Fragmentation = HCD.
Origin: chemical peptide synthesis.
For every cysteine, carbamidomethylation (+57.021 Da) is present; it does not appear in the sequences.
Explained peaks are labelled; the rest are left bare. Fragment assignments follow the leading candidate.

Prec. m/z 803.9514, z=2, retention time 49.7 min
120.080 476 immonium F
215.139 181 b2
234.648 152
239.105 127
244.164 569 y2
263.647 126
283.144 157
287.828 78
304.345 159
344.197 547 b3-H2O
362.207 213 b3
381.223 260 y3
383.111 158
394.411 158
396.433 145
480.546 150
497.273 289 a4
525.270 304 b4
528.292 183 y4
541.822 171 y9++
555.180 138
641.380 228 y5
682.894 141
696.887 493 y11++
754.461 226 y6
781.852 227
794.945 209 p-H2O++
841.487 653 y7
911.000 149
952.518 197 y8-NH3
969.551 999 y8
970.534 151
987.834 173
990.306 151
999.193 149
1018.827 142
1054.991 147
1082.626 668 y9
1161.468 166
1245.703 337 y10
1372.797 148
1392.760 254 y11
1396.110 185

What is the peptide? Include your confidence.
LTFYIQSLLFHPK
Assignment confidence: 99%